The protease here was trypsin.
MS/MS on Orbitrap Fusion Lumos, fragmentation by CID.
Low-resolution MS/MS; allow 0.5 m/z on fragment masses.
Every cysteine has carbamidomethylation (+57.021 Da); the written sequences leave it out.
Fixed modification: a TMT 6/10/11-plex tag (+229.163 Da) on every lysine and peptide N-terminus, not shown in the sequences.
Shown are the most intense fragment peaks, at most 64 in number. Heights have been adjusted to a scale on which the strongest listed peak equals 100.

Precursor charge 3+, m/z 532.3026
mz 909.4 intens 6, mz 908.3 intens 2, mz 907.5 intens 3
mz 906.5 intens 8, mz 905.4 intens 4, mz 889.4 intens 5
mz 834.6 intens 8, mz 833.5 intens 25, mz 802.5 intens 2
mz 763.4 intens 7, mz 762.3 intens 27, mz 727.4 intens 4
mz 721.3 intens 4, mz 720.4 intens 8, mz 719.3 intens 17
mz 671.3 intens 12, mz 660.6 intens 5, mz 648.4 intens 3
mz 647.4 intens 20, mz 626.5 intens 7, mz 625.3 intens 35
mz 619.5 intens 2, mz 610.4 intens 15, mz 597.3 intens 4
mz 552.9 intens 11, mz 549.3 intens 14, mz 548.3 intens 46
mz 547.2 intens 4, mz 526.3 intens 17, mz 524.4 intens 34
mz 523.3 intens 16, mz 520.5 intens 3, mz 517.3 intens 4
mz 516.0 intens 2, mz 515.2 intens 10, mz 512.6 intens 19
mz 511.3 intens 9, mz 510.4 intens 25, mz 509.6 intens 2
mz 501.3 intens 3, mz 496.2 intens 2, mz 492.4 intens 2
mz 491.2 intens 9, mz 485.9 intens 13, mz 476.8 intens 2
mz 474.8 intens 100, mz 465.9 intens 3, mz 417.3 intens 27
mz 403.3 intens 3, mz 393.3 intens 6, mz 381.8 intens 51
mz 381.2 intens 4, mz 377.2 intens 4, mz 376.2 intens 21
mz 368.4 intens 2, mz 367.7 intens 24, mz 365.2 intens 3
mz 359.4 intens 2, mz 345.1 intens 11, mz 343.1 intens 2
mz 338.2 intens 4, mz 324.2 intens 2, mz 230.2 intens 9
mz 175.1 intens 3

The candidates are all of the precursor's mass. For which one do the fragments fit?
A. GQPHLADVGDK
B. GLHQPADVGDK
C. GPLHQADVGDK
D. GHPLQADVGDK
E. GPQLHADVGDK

(E)
Count of matched b and y ions: 14 for A, 14 for B, 14 for C, 13 for D and 16 for E.

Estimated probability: 99%
Assigned peaks: 376.2: y1 | 377.2: y1 isotope | 381.8: y5^2+ or b5^2+ | 417.3: y6^2+ or b6^2+ | 474.8: b7^2+ | 485.9: y7^2+ | 491.2: y2 | 492.4: y2 isotope | 515.2: b8-H2O^2+ | 524.4: b8^2+ | 526.3: p-H2O^3+ | 548.3: y3 | 549.3: y3 isotope | 552.9: b9^2+ | 610.4: b10^2+ | 625.3: b4 | 626.5: b4 isotope | 647.4: y4 | 648.4: y4 isotope | 762.3: y5 or b5 | 833.5: b6 or y6